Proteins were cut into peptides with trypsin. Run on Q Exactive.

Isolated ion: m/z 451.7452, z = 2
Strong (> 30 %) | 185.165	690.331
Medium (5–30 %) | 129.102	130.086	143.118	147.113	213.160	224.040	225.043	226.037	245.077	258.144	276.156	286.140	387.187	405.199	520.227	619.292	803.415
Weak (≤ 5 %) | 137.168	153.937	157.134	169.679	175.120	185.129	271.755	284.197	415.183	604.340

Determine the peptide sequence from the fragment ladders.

From precursor m/z 451.7452 and charge 2+, the neutral mass comes to 901.476 Da.

y fragments, read from the C-terminus, starting with one water and one proton (19.018):
y1 147.113: +128.095 = K
y2 276.156: +129.043 = E
y3 405.199: +129.043 = E
y4 520.227: +115.028 = D
y5 619.292: +99.065 = V
y6 690.331: +71.039 = A
y7 803.415: +113.084 = L/I
From the last y ion to the whole peptide (MH+): 99.07 = V

In the b series, reading runs from the N-terminus and begins at a proton (1.007):
b2 213.160: +212.153 = a gap that fits L/I + V (order open)
b3 284.197: +71.037 = A

Matched peptide: VLAVDEEK. Calculated mass: 901.476 Da. Note that the steps do not separate L from I.

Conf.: very strong
Fragment ions: y1-H2O+ = 129.102, y1-NH3+ = 130.086, y1+ = 147.113, LA-CO internal = 157.134, LA internal = 185.129, a2+ = 185.165, b2+ = 213.160, DE internal = 245.077, y2-H2O+ = 258.144, y2+ = 276.156, b3+ = 284.197, AVD internal = 286.140, y3-H2O+ = 387.187, y3+ = 405.199, AVDE internal = 415.183, y4+ = 520.227, y5+ = 619.292, y6+ = 690.331, y7+ = 803.415